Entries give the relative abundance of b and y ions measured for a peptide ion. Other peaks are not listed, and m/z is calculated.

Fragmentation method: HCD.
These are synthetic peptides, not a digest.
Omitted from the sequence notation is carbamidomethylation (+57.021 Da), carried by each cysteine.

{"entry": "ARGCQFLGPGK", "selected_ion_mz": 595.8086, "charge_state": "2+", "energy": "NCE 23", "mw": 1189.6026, "mass": [147.113, 228.146, 301.187, 358.208, 471.293, 573.256, 618.361, 720.325, 833.409, 890.430, 963.472, 1044.504], "i": [11, 5, 61, 91, 9, 10, 6, 26, 90, 100, 18, 25], "label": ["y1", "b2", "y3", "y4", "y5", "b5", "y6", "b6", "b7", "b8", "y9", "b10"]}

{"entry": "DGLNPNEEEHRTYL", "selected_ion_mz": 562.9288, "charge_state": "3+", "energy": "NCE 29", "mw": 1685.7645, "mass": [132.102, 173.056, 286.140, 295.165, 345.190, 400.183, 538.754, 552.314, 595.775, 644.302, 689.373, 701.323, 757.865, 786.376, 818.416, 947.458, 1076.501, 1190.544, 1287.596], "i": [3, 5, 13, 1, 1, 4, 2, 3, 9, 100, 5, 48, 3, 1, 3, 4, 5, 2, 1], "label": ["y1", "b2", "b3", "y2", "y5^2", "b4", "y8^2", "y4", "y9^2", "y10^2", "y5", "y11^2", "y12^2", "y13^2", "y6", "y7", "y8", "y9", "y10"]}

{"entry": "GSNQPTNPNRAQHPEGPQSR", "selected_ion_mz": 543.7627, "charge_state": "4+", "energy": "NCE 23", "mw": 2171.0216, "mass": [145.061, 259.104, 385.693, 387.162, 491.915, 529.929, 563.612, 595.963, 633.303, 638.649, 676.663, 699.306, 701.832], "i": [2, 2, 4, 11, 3, 1, 4, 100, 5, 10, 9, 3, 3], "label": ["b2", "b3", "y7^2", "b4", "y13^3", "y14^3", "y15^3", "y16^3", "b12^2", "y17^3", "y18^3", "b7", "b13^2"]}

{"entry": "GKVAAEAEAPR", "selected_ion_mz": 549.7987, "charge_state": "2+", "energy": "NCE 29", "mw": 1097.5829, "mass": [175.119, 186.124, 272.172, 285.192, 343.209, 356.229, 427.266, 457.241, 472.251, 521.288, 543.289, 556.309, 627.346, 672.331, 743.368, 756.389, 814.405, 913.474], "i": [4, 65, 8, 36, 16, 23, 13, 5, 9, 7, 26, 7, 5, 29, 55, 5, 100, 61], "label": ["y1", "b2", "y2", "b3", "y3", "b4", "b5", "y9^2", "y4", "y10^2", "y5", "b6", "b7", "y6", "y7", "b8", "y8", "y9"]}

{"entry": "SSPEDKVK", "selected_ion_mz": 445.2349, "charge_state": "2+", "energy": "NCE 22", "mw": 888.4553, "mass": [147.113, 175.071, 246.181, 358.203, 374.276, 401.719, 489.303, 516.194, 618.346, 715.398, 743.357], "i": [2, 14, 1, 100, 2, 5, 1, 1, 1, 32, 2], "label": ["y1", "b2", "y2", "y6^2", "y3", "y7^2", "y4", "b5", "y5", "y6", "b7"]}

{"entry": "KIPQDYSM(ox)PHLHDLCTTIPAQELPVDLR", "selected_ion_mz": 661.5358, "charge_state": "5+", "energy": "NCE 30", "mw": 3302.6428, "mass": [175.119, 242.186, 288.203, 300.179, 356.721, 403.230, 485.272, 502.298, 526.917, 564.612, 569.317, 582.325, 599.351, 617.955, 651.638, 685.320, 712.435, 723.015, 732.359, 755.366, 789.872, 841.478, 846.414, 976.953, 1027.477, 1076.508, 1084.019], "i": [5, 3, 29, 29, 4, 5, 2, 6, 1, 1, 3, 3, 100, 3, 2, 5, 8, 2, 2, 1, 2, 9, 2, 2, 7, 3, 13], "label": ["y1", "b2", "y2", "y5^2", "y6^2", "y3", "y8^2", "y4", "b13^3", "b14^3", "y10^2", "b5", "y5", "b15^3", "b16^3", "b17^3", "y6", "b18^3", "b12^2", "b19^3", "b13^2", "y7", "b14^2", "b16^2", "b17^2", "b9", "b18^2"]}

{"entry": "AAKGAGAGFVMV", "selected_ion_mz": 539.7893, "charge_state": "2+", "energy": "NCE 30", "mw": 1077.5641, "mass": [118.086, 143.081, 249.127, 271.176, 292.661, 328.198, 348.195, 366.195, 399.235, 415.730, 456.257, 495.264, 527.294, 584.315, 680.344, 731.383, 830.452, 936.497, 961.492, 1007.534], "i": [18, 4, 89, 1, 1, 2, 3, 15, 7, 6, 6, 1, 8, 21, 1, 80, 100, 5, 15, 1], "label": ["y1", "b2", "y2", "b3", "b8^2", "b4", "y3", "b9^2", "b5", "b10^2", "b6", "y4", "b7", "b8", "y7", "b9", "b10", "y10", "b11", "y11"]}

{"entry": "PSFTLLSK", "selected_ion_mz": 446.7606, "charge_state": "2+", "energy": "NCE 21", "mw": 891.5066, "mass": [147.113, 234.145, 347.229, 433.208, 460.313, 546.292, 659.376, 746.408], "i": [57, 100, 77, 40, 43, 47, 26, 20], "label": ["y1", "y2", "y3", "b4", "y4", "b5", "b6", "b7"]}